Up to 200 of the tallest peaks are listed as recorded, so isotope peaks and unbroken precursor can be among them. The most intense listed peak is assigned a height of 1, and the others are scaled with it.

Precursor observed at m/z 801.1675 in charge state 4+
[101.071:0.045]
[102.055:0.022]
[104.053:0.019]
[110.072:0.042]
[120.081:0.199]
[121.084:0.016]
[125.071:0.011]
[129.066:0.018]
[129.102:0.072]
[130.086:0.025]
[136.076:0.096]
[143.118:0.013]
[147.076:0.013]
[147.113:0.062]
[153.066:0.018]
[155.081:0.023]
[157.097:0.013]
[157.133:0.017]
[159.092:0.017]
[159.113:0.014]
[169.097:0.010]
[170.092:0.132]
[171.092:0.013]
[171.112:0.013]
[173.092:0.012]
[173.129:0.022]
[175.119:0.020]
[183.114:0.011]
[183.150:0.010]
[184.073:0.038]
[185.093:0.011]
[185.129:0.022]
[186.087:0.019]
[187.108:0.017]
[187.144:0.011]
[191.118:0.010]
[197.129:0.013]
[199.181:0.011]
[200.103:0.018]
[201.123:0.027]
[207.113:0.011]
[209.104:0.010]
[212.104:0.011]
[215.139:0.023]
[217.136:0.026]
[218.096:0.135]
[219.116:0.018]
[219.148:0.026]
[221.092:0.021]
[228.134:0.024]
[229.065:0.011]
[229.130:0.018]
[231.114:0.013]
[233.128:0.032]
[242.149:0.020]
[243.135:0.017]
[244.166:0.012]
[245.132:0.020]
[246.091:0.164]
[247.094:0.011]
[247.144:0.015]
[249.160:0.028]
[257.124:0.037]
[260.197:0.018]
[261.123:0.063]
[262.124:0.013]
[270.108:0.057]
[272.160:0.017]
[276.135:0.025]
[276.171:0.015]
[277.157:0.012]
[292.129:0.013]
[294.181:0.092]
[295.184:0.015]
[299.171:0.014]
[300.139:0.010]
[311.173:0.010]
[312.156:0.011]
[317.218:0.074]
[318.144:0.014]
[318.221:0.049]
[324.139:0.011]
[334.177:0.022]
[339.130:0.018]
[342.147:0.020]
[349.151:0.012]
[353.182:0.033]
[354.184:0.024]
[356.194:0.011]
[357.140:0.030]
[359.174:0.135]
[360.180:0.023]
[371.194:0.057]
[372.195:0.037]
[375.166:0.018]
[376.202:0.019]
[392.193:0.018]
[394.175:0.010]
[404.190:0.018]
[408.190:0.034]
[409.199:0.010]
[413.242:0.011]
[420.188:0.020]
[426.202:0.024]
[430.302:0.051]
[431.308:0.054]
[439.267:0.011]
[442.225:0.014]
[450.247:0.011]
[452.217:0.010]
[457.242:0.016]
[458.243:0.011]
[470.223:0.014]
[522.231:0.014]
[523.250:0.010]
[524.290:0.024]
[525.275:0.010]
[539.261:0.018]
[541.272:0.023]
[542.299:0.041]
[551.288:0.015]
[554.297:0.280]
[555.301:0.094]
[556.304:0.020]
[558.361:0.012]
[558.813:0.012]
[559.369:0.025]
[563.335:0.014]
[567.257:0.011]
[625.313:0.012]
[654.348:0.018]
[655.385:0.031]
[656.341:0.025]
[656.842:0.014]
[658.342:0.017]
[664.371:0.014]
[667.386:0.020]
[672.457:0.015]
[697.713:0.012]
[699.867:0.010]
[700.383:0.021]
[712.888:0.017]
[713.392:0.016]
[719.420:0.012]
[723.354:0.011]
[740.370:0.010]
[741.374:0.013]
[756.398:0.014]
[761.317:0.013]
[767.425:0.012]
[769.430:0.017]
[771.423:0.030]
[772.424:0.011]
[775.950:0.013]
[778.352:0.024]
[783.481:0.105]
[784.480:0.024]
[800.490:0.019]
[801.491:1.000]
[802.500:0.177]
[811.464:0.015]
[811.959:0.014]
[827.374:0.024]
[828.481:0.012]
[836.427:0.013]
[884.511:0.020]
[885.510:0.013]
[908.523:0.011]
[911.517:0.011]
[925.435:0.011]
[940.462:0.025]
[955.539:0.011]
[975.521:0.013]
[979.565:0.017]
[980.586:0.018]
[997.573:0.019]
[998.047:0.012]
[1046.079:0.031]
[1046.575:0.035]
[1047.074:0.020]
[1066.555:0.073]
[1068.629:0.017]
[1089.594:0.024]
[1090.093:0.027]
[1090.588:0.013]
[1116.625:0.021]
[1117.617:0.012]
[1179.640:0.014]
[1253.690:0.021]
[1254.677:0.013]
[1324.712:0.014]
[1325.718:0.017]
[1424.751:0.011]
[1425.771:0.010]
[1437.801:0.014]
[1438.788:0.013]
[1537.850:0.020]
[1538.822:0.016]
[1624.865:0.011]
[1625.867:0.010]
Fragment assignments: immonium Q = 101.071, immonium M = 104.053, immonium H = 110.072, immonium F = 120.081, immonium F isotope = 121.084, int GA = 129.066, y1-H2O = 129.102, y1-NH3 = 130.086, immonium Y = 136.076, y1 = 147.113, int PG = 155.081, int SP-CO = 157.097, int LA-CO = 157.133, int VS-CO = 159.113, int VS-H2O = 169.097, int SL-CO = 173.129, int SL-H2O = 183.114, int SP = 185.093, int LA = 185.129, int GAG = 186.087, int VS = 187.108, int AQ = 200.103, int SL = 201.123, int AH = 209.104, int MI-CO = 217.136, a2 = 218.096, int FV-CO = 219.148, int YG = 221.092, b2-NH3 = 229.065, y3^2 = 229.130, int PY-CO = 233.128, int QL = 242.149, int MI = 245.132, b2 = 246.091, b2 isotope = 247.094, int FV = 247.144, int GAGA = 257.124, int PY = 261.123, int PY isotope = 262.124, int PGD = 270.108, int SLA = 272.160, int GAF = 276.135, y2-H2O = 276.171, y2-NH3 = 277.157, int YGA = 292.129, y2 = 294.181, y2 isotope = 295.184, int IYG = 334.177, b3-NH3 = 342.147, int YGAG = 349.151, int SPGD = 357.140, b3 = 359.174, b3 isotope = 360.180, int PYF = 408.190, int HAQL = 450.247, y3 = 457.242, y3 isotope = 458.243, int PGDSL = 470.223, b4 = 522.231, y4 = 554.297, y4 isotope = 555.301, y4 2nd isotope = 556.304, y9^2 = 558.813, y11-NH3^2 = 654.348, y5 = 667.386, y19^3 = 697.713, b8-NH3 = 761.317, y13-NH3^2 = 767.425, y13^2 = 775.950, b8 = 778.352, y14^2 = 811.464, y14^2 isotope = 811.959, y7 = 908.523, y16^2 = 911.517, b9 = 925.435, y8 = 979.565, y19^2 = 1046.079, y19^2 isotope = 1046.575, y19^2 2nd isotope = 1047.074, y20^2 = 1089.594, y20^2 isotope = 1090.093, y20^2 2nd isotope = 1090.588, y9 = 1116.625, y10 = 1253.690, y11 = 1324.712, y11 isotope = 1325.718, y12 = 1437.801
Likeliest peptide: NMIYGAGAFVSPGDSLAIIAHHAQLIPYFK (prob. 90%)
Share of listed intensity explained: 45% | Species: Neurospora crassa | Order not fixed by the main ion series: N1-M2, G5-A8, P12-D14, S15-L16, Q24-L25

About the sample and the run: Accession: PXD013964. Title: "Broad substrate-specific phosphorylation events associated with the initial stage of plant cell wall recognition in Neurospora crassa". Origin (species): Neurospora crassa. The digest was prepared with trypsin. The spectra were recorded on Q Exactive.